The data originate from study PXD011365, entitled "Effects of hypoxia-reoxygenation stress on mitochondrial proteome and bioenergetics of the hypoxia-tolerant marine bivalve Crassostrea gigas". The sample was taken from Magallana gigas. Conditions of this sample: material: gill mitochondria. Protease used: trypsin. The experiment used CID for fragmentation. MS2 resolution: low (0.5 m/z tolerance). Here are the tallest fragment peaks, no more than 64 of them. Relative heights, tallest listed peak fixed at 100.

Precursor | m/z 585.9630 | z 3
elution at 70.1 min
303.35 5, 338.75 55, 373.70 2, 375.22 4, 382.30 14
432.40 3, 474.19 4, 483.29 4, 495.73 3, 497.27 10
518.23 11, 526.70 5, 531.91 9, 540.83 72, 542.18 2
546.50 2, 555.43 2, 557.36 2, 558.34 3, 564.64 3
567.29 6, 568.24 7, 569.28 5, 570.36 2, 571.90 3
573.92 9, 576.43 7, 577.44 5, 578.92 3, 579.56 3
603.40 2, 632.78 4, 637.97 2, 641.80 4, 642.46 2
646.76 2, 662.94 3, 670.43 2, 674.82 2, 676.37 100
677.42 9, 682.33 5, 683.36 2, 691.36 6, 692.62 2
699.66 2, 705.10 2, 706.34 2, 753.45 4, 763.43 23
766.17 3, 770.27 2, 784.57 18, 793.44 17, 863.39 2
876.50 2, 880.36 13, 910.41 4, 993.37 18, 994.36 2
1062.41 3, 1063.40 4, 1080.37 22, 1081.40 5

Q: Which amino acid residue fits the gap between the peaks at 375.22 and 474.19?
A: Observed difference: 98.97. Matching residue: valine (V). Residue mass: 99.07.

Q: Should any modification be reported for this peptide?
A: Modifications to report: none.

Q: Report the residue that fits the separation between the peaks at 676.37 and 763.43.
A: The difference is 87.06, which corresponds to serine (S), residue mass 87.03.

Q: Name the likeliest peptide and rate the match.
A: AVGFVEYNLSPFEQR (99%)

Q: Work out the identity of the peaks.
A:
* 303.35 = y2+ +QR
* 676.37 = y5+ +PFE
* 338.75 = y5++
* 763.43 = y6+ +S
* 382.30 = y6++
* 876.50 = y7+ +L
* 495.73 = y8++ +N
* 641.80 = y10++ +EY
* 691.36 = y11++ +V
* 793.44 = y13++ +GF
* 375.22 = b4+
* 474.19 = b5+ +V
* 603.40 = b6+ +E
* 880.36 = b8+ +YN
* 993.37 = b9+ +L
* 497.27 = b9++
* 1080.37 = b10+ +S
* 540.83 = b10++
* 662.94 = b12++ +PF
* 784.57 = y13-H2O++
* 531.91 = b10-H2O++
* 677.42 = y5+ isotope
* 994.36 = b9+ isotope
* 1081.40 = b10+ isotope